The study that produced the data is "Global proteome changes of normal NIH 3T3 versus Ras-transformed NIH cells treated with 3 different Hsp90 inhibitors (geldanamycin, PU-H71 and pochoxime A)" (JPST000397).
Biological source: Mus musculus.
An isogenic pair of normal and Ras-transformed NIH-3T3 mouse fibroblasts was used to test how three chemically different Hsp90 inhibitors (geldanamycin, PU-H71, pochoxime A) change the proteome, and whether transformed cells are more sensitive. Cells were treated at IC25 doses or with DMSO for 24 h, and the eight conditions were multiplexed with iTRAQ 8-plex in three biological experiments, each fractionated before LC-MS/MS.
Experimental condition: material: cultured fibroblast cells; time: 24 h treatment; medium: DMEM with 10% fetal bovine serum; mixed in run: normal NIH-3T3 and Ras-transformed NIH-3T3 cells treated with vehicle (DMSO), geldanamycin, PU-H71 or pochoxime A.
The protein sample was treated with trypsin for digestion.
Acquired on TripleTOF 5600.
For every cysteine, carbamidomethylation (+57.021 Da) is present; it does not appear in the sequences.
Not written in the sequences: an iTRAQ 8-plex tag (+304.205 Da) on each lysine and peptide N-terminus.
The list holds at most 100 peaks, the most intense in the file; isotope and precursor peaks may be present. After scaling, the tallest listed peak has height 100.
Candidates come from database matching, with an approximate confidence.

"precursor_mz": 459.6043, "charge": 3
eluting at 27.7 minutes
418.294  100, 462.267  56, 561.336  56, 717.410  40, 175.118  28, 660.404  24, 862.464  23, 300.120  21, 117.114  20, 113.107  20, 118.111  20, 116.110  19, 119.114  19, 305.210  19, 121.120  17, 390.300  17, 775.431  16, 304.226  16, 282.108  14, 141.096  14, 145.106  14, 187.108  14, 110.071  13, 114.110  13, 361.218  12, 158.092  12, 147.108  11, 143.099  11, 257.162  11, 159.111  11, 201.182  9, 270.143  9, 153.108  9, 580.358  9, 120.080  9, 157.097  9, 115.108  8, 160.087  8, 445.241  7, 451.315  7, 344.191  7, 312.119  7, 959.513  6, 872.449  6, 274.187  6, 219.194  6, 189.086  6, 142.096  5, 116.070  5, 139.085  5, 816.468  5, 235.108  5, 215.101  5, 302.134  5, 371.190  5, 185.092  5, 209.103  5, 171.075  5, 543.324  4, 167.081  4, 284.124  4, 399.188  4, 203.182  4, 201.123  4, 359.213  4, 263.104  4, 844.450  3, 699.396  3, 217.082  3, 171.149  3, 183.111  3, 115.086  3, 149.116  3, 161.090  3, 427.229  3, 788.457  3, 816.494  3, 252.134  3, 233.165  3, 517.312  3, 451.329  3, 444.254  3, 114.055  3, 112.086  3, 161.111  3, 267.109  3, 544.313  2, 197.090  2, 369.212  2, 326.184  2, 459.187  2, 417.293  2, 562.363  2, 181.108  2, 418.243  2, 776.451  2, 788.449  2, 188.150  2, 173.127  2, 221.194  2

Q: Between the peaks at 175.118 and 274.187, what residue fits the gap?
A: The residue matching the gap of 99.069 is valine (V), residue mass 99.068.

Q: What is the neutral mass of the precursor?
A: Taking the proton mass 1.00728 off the m/z and then multiplying by 3 gives 1375.791 Da.

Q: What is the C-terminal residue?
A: Arginine (R)

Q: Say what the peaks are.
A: y1 +R = 175.118, y2 +V = 274.187, y3 +S = 361.218, y4 +T = 462.267, y5 +V = 561.336, y6 +V = 660.404, y7 +D = 775.431, y8 +S = 862.464, y9 +P = 959.513, b1 +L = 418.294, b4 +PSD = 717.410, b5 +V = 816.468, y1-NH3 = 158.092, y2-NH3 = 257.162, y3-NH3 = 344.191, y4-H2O = 444.254, y4-NH3 = 445.241, y5-H2O = 543.324, y5-NH3 = 544.313, y8-H2O = 844.450, b4-H2O = 699.396, a1 = 390.300, PS-CO internal = 157.097, SV-CO internal = 159.111, TS-CO internal = 161.090, PS-H2O internal = 167.081, TS-H2O internal = 171.075, VT-CO internal = 173.127, VT-H2O internal = 183.111, PS internal = 185.092, SV internal = 187.108, TS internal = 189.086, VT internal = 201.123, DV internal = 215.101, PSD-H2O internal = 282.108, SDV-H2O internal = 284.124, PSD internal = 300.120, SDV internal = 302.134, PSDV internal = 399.188, R-NH3 immonium = 112.086, tag ion = 305.210, reporter = 113.107, reporter = 114.110, reporter = 115.108, reporter = 116.110, reporter = 117.114, reporter = 118.111, reporter = 119.114, reporter = 121.120

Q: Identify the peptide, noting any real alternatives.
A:
1) LPSDVVTSVR, almost certain